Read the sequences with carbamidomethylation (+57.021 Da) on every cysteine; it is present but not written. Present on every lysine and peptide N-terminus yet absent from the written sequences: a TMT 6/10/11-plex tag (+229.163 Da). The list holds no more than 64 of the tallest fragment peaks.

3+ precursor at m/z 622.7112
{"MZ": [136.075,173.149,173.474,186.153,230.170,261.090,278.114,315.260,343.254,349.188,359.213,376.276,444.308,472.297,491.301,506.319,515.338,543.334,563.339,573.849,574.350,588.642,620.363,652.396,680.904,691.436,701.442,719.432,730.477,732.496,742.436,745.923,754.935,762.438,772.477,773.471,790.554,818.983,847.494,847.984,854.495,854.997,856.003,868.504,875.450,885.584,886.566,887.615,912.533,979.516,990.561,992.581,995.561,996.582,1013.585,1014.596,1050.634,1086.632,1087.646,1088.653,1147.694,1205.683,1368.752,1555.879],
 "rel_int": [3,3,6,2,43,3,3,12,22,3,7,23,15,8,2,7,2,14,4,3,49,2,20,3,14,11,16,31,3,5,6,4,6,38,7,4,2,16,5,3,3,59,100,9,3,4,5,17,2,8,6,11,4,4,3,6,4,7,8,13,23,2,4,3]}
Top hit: IYGGVPM(+31.99)PGKK
Reliability: 0.90
Modified residues: dioxidation on M7; Molecular formula: C77[13C]12H147N16[15N]3O21S; Share of listed intensity explained: 49%; Protein match: Fungal lipase-type domain-containing protein (CHLRE_09g390615v5, A0A2K3DE56); Taxon: Chlamydomonas reinhardtii; Precursor neutral mass: 1865.112 Da
Assignments:
m/z 136.075: Y immonium
m/z 230.170: intact tag
m/z 261.090: int. PM(+31.99)
m/z 278.114: int. YGG
m/z 315.260: a1+
m/z 343.254: b1+
m/z 376.276: y1+
m/z 444.308: y4++
m/z 506.319: b2+
m/z 563.339: b3+
m/z 574.350: y6++
m/z 620.363: b4+
m/z 652.396: y8++
m/z 680.904: y9++
m/z 691.436: a5+
m/z 719.432: b5+
m/z 745.923: b10++
m/z 762.438: y10++
m/z 790.554: y3+
m/z 887.615: y4+
m/z 979.516: b7+
m/z 1050.634: y5+
m/z 1147.694: y6+

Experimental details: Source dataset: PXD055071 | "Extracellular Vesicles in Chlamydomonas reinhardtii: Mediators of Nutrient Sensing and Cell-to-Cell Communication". The specimen is from Chlamydomonas reinhardtii. Sample conditions: material: extracellular vesicles from culture medium. Digested with trypsin. Data were collected with HCD fragmentation on Orbitrap Fusion.